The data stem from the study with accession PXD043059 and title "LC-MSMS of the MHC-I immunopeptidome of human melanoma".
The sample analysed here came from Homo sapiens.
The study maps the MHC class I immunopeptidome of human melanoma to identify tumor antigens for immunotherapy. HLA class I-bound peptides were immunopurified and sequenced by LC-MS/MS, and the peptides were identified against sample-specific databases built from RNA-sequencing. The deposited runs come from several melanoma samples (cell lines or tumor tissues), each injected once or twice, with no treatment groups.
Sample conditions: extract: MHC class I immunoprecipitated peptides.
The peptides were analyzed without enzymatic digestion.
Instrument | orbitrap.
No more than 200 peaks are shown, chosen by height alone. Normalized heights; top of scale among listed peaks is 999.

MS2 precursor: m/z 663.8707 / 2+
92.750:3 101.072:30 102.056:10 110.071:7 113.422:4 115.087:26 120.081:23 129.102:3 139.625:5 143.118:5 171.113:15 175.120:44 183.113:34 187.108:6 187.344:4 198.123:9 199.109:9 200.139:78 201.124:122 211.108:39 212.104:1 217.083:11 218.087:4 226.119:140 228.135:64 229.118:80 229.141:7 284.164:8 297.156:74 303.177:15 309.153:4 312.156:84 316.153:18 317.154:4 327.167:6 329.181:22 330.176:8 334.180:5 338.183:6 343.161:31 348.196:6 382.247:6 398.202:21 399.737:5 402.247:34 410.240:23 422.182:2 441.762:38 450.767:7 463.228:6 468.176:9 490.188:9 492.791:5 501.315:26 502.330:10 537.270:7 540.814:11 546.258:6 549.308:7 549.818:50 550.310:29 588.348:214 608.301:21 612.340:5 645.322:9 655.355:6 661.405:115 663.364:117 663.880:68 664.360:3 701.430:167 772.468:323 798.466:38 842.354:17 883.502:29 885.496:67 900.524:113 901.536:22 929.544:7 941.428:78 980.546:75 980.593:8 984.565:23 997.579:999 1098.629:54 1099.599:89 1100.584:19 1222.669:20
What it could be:
1) EVTPQAISVVQR (confidence 99%)
Monoisotopic mass: 1325.7303 Da | Precursor mass error: -2.6 ppm | Intensity explained: 71% | Backbone bonds with an ion: 10 of 11 | Protein: Integrin alpha-10 (ITGA10, O75578) | Position in protein: 653-664 | Measured neutral mass: 1325.727 Da | Stretches of unproven order: E1-V2
Explained peaks: 175.120 = y1, 303.177 = y2, 402.247 = y3, 501.315 = y4, 588.348 = y5, 701.430 = y6, 772.468 = y7, 900.524 = y8, 450.767 = y8++, 997.579 = y9, 1098.629 = y10, 549.818 = y10++, 229.118 = b2, 883.502 = y8-NH3, 441.762 = y8-H2O++, 980.546 = y9-NH3, 540.814 = y10-H2O++, 211.108 = b2-H2O, 312.156 = b3-H2O, 537.270 = b5-H2O, 608.301 = b6-H2O, 102.056 = a1, 201.124 = a2, 655.355 = parent-NH3++, 171.113 = TP-CO internal, 187.108 = SV internal, 198.123 = PQ-CO internal, 199.109 = TP internal, 226.119 = PQ internal, 297.156 = PQA internal, 309.153 = TPQ-H2O internal, 327.167 = TPQ internal, 398.202 = TPQA internal, 410.240 = PQAI internal, 101.072 = imm. Q
Likely co-fragmented peptide: NIDVSHPIIYR (2+, m/z 663.86): 228.135 = b2, 338.183 = y2, 343.161 = b3, 661.405 = y5, 798.466 = y6, 885.496 = y7, 984.565 = y8